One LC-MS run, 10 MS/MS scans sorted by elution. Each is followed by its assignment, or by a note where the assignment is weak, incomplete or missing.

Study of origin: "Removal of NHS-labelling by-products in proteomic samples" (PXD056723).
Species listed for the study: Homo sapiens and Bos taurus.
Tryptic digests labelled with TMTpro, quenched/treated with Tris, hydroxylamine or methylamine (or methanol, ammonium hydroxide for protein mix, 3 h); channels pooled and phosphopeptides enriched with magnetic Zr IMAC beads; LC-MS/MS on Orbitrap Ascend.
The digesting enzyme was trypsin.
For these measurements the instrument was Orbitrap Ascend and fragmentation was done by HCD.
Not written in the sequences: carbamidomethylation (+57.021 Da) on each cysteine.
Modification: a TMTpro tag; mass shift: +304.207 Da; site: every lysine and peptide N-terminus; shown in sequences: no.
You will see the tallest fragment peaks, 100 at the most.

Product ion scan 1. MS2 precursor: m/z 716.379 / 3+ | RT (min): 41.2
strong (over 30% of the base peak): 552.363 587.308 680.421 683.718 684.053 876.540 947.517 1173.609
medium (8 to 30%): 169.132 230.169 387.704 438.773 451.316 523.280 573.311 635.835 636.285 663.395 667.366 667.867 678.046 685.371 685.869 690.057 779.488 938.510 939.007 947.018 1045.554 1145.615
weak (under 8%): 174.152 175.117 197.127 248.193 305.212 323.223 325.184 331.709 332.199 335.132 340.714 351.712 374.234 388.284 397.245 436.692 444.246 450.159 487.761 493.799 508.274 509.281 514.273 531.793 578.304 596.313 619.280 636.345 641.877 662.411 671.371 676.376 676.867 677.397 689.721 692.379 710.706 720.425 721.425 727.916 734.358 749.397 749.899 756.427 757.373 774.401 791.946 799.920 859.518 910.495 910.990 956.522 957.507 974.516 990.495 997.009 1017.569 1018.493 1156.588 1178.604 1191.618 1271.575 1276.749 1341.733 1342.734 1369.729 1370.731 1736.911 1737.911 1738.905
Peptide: S(ph)REDLSAQPVQTK
Estimated confidence: firm
Calculated mass: 2146.1280 Da
Ion assignments: internal PV-28 at 169.132, internal PV at 197.127, cleaved tag at 305.212, internal QPV at 325.184, y3-18^2 at 331.709, y3-17^2 at 332.199, y3^2 at 340.714, b4-98^2 at 387.704, b4^2 at 436.692, y5^2 at 438.773, b5-98^2 at 444.246, y1 at 451.316, b6-98^2 at 487.761, y6-18^2 at 493.799, b7-98^2 at 523.280, y2 at 552.363, b8-98^2 at 587.308, b9-98^2 at 635.835, y3-18 at 662.411, y3-17 at 663.395, y3 at 680.421, parent-98^3 at 683.718, parent-98^3 isotope at 684.053, b10-98^2 at 685.371, b10-98^2 isotope at 685.869, parent-17^3 at 710.706, b10^2 at 734.358, b11-98^2 at 749.397, b11-98^2 isotope at 749.899, b4-98 at 774.401, y4 at 779.488, b12-98^2 at 799.920, y5-17 at 859.518, y5 at 876.540, b6-98 at 974.516, b7-98 at 1045.554, b8-98 at 1173.609, b8 at 1271.575, b10-98 at 1369.729, b10-98 isotope at 1370.731

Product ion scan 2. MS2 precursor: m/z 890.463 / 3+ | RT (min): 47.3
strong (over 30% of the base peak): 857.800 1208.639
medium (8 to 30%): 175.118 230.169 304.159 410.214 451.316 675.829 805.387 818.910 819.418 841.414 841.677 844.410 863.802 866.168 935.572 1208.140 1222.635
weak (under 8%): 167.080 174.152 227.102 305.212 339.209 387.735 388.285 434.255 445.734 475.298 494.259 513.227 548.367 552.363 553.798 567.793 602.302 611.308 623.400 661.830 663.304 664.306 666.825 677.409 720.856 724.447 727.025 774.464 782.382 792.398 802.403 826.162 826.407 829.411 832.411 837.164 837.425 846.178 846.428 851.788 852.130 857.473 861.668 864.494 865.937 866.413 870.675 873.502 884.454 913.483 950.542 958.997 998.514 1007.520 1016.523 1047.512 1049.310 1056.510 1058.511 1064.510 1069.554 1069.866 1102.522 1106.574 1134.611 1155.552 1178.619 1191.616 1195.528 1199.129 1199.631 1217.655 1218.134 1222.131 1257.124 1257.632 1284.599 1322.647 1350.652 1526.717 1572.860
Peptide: EKS(ph)PVREPVDNLSPEER
Estimated confidence: firm
Calculated mass: 2668.3719 Da
Ion assignments: y1 at 175.118, y2 at 304.159, cleaved tag at 305.212, b1 at 434.255, y4-17 at 513.227, y12^2 at 720.856, y14^2 at 818.910, y14^2 isotope at 819.418, y7-18 at 826.407, y7 at 844.410, parent-98^3 at 857.800, b10-98^2 at 864.494, parent-18^3 at 884.454, b10^2 at 913.483, b3-98 at 935.572, b3-17 at 1016.523, y9 at 1058.511, b15-98^2 at 1134.611, y10 at 1155.552, b16-98^2 at 1199.129, y11 at 1284.599

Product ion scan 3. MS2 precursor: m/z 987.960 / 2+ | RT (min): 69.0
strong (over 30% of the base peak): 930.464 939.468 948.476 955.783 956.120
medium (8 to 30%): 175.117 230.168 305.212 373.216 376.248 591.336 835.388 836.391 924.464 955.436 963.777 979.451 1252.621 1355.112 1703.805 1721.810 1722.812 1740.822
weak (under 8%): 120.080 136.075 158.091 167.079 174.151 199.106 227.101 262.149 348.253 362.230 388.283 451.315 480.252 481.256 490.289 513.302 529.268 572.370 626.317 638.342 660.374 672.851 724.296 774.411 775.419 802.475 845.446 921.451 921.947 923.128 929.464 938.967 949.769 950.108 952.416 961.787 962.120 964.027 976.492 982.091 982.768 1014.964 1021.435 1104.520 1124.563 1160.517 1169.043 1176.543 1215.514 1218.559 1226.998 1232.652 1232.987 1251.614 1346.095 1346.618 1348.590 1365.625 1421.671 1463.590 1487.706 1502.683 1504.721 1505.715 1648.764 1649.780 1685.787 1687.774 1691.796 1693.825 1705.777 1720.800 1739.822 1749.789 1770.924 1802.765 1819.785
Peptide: AHFNAMFQPSS(ph)PTR
Estimated confidence: fair
Lower-ranked matches: AHFNAMFQPS(ph)SPTR - speculative
Species: Homo sapiens
Ion assignments for the first candidate: Imm-F at 120.080, y1-17 at 158.091, y1 at 175.117, cleaved tag at 305.212, a1 at 348.253, y3 at 373.216, b1 at 376.248, b2 at 513.302, y5-98 at 529.268, b8^2 at 626.317, b3 at 660.374, y6 at 724.296, b4 at 774.411, b5 at 845.446, parent-98^2 at 938.967, b6 at 976.492, parent-17^2 at 979.451, b8 at 1251.614, b11-98 at 1504.721

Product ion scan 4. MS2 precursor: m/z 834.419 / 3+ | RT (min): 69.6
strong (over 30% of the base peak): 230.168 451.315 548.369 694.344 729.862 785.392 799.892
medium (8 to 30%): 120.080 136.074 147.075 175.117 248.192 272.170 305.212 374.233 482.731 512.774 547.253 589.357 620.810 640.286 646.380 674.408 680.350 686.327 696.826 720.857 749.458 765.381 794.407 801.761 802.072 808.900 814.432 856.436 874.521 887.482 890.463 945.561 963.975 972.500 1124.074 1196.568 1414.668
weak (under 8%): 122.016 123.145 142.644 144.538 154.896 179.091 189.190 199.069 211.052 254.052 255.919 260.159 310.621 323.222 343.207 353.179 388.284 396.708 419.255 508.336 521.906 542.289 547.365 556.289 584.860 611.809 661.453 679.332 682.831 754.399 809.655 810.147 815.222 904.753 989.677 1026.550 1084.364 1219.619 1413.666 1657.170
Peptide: NGIGPGSHSEFAASIGS(ph)PK
Estimated confidence: good
Calculated mass: 2500.2608 Da
Species: Homo sapiens
Ion assignments: Imm-F at 120.080, cleaved tag at 305.212, b1 at 419.255, y1 at 451.315, b8^2 at 512.774, y2 at 548.369, b9^2 at 556.289, b3 at 589.357, b10-18^2 at 611.809, b10^2 at 620.810, b4 at 646.380, y4-98 at 674.408, b11^2 at 694.344, b12-18^2 at 720.857, b12^2 at 729.862, b13^2 at 765.381, b14-18^2 at 799.892, parent-98^3 at 801.761, b14^2 at 808.900, b15-18^2 at 856.436, y6-98 at 874.521, b7 at 887.482, y7-98 at 945.561, y6 at 972.500

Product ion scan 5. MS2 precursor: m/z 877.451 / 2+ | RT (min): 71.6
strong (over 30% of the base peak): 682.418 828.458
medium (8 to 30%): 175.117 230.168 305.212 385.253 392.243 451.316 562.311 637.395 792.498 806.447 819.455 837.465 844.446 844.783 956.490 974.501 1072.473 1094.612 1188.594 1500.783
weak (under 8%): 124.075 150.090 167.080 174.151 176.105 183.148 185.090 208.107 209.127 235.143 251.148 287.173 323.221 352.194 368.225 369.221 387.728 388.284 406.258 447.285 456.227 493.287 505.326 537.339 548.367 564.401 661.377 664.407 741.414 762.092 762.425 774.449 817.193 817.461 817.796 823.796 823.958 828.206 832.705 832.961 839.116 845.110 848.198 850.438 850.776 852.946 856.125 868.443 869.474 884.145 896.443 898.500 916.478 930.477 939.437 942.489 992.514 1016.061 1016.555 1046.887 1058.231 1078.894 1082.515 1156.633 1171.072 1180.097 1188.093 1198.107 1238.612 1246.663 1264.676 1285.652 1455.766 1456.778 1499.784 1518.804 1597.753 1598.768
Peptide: STS(ph)PVTDPSIPIR
Estimated confidence: firm
Calculated mass: 1752.8984 Da
Species: Homo sapiens
Ion assignments: y1 at 175.117, cleaved tag at 305.212, y3-17 at 368.225, y3 at 385.253, b1 at 392.243, b2 at 493.287, b3-98 at 562.311, y6-18 at 664.407, y6 at 682.418, parent-98^2 at 828.458, parent-18^2 at 868.443, y8 at 898.500, b6-18 at 939.437, b7-98 at 974.501, b7 at 1072.473, y10 at 1094.612, y12-98 at 1264.676

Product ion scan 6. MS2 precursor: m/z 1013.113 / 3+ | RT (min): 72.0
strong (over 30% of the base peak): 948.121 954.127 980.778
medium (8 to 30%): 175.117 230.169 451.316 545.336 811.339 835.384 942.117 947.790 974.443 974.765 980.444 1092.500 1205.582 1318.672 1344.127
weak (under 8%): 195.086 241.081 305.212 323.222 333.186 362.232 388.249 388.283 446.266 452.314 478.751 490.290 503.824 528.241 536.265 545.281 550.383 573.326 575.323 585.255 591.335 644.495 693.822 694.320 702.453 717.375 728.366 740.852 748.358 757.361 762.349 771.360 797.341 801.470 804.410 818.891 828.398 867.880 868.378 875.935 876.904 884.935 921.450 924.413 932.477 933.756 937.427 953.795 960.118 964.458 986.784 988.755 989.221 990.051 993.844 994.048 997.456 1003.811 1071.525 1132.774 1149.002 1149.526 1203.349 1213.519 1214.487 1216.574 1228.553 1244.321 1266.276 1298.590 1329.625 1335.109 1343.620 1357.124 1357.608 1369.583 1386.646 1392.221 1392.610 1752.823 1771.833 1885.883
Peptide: T(ph)RS(ph)VEDDEEGHLICQSGDVLSAR
Estimated confidence: firm
Calculated mass: 3036.3222 Da
Ion assignments: y1 at 175.117, cleaved tag at 305.212, y3 at 333.186, y4 at 446.266, y5 at 545.336, b7-98^2 at 585.255, y7 at 717.375, y13^2 at 728.366, y14-17^2 at 748.358, y8 at 804.410, b11-98^2 at 811.339, b12-98^2 at 867.880, b12-98^2 isotope at 868.378, y16-18^2 at 876.904, b13-98^2 at 924.413, y9 at 932.477, parent-98^3 at 980.444, parent-98^3 isotope at 980.778, y10 at 1092.500, y21-98^2 at 1149.526, y11 at 1205.582, y12 at 1318.672, y16-18 at 1752.823, y17 at 1885.883

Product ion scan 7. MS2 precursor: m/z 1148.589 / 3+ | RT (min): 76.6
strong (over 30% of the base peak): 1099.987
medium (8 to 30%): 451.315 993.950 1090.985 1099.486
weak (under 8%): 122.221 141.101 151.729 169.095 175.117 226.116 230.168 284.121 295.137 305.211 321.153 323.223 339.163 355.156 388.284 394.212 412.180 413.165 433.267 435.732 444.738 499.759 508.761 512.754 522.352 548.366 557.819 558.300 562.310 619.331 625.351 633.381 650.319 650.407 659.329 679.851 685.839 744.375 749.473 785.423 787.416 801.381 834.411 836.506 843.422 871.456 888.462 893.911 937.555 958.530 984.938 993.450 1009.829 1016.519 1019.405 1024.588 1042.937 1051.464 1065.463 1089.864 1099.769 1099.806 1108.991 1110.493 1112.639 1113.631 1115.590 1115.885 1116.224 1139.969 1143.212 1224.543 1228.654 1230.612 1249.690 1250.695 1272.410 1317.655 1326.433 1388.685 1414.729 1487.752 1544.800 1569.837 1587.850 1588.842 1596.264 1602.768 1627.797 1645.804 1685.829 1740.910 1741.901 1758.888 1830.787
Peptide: QEGPATQVDSAVGTLPATS(ph)PQSTSVQAK
Estimated confidence: good
Lower-ranked matches: QEGPATQVDSAVGTLPAT(ph)SPQSTSVQAK - speculative
Calculated mass: 3442.7478 Da
Species: Homo sapiens
Ion assignments for the first candidate: internal GPA at 226.116, internal EGP at 284.121, cleaved tag at 305.211, internal EGPA at 355.156, b1 at 433.267, y1 at 451.315, y2 at 522.352, b2 at 562.310, b3 at 619.331, y9^2 at 625.351, y3-17 at 633.381, y3 at 650.407, y4 at 749.473, b5 at 787.416, y13-18^2 at 834.411, y5 at 836.506, y13^2 at 843.422, b6 at 888.462, y6 at 937.555, b7 at 1016.519, y7 at 1024.588, b8 at 1115.590, b9 at 1230.612, y9 at 1249.690, y9 isotope at 1250.695, b10 at 1317.655, b11 at 1388.685, b12 at 1487.752, y13-98 at 1587.850, y13-98 isotope at 1588.842, b14-18 at 1627.797, b14 at 1645.804, y13 at 1685.829, b15-18 at 1740.910, b15-17 at 1741.901, b15 at 1758.888

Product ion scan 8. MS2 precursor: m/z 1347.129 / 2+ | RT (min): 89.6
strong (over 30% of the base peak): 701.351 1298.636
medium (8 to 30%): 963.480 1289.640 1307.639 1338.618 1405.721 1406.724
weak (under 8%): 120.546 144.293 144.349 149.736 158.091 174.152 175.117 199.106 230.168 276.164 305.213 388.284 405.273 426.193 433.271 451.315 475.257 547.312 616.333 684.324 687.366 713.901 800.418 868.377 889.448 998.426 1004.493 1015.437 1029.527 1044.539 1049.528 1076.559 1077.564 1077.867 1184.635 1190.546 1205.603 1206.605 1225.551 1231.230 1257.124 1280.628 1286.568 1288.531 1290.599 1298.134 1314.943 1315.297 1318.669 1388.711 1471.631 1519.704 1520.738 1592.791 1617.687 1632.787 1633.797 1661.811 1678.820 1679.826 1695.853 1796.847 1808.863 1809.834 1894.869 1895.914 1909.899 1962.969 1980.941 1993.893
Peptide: QNS(ph)ATESADSIEIYVPEAQTR
Estimated confidence: firm
Calculated mass: 2692.2554 Da
Ion assignments: y1-17 at 158.091, y1 at 175.117, y2 at 276.164, cleaved tag at 305.213, a1 at 405.273, internal PEAQ at 426.193, b1 at 433.271, y4 at 475.257, b2 at 547.312, b3-98 at 616.333, y6-17 at 684.324, b4-98 at 687.366, y6 at 701.351, y7 at 800.418, b5-18 at 868.377, y8 at 963.480, b7-98 at 1004.493, b6 at 1015.437, y9 at 1076.559, y9 isotope at 1077.564, b9-98 at 1190.546, y10 at 1205.603, y10 isotope at 1206.605, b9 at 1288.531, parent-98^2 at 1298.134, parent-17^2 at 1338.618, y12-17 at 1388.711, y12 at 1405.721, y12 isotope at 1406.724, b11-17 at 1471.631, b12-98 at 1519.704, y13 at 1520.738, b12 at 1617.687, b13-98 at 1632.787, b13-98 isotope at 1633.797, y15 at 1678.820

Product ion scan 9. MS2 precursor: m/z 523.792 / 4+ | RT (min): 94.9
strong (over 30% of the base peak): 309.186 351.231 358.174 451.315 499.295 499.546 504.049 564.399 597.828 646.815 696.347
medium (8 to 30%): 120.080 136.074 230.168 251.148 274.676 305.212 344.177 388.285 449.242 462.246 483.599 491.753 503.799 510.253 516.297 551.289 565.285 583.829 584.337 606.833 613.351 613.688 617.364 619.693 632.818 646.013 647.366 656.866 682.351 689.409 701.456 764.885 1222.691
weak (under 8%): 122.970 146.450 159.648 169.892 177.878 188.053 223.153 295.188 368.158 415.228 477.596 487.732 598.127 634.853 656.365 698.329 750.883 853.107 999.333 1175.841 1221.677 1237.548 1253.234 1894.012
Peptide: SRS(ph)PLGFYVHLK
Estimated confidence: firm
Calculated mass: 2091.1527 Da
Ion assignments: Imm-F at 120.080, Imm-Y at 136.074, internal HL-28 at 223.153, internal HL at 251.148, b2^2 at 274.676, cleaved tag at 305.212, b3-98^2 at 309.186, y3^2 at 351.231, b3^2 at 358.174, internal GFY at 368.158, internal PLGF at 415.228, y1 at 451.315, b6^2 at 491.753, parent-98^4 at 499.295, parent-98^4 isotope at 499.546, b10^3 at 510.253, b7-98^2 at 516.297, y2 at 564.399, b7^2 at 565.285, y7^2 at 584.337, b8-98^2 at 597.828, b3-98 at 617.364, b8^2 at 646.815, b9-98^2 at 647.366, y9^2 at 689.409, b9^2 at 696.347, y3 at 701.456, b10^2 at 764.885

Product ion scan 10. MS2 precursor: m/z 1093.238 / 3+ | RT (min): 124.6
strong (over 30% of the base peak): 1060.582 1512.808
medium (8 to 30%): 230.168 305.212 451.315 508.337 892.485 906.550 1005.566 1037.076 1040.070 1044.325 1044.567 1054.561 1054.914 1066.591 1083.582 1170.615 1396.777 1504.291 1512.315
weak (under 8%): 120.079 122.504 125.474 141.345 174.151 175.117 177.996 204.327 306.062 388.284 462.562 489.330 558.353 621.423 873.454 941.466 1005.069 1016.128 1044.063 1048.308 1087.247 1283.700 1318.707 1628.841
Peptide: ALS(ph)YASLDKEDLLSPINQNTLQR
Estimated confidence: fair
Lower-ranked matches: ALSYAS(ph)LDKEDLLSPINQNTLQR - speculative
Ion assignments for the first candidate: y1 at 175.117, cleaved tag at 305.212, b2 at 489.330, b3-98 at 558.353, y7 at 873.454, b11-98^2 at 892.485, b11^2 at 941.466, b13-98^2 at 1005.566, y15^2 at 1037.076, b13^2 at 1054.561, parent-98^3 at 1060.582, y9 at 1083.582, parent-18^3 at 1087.247, y10 at 1170.615, y11 at 1283.700, y12 at 1396.777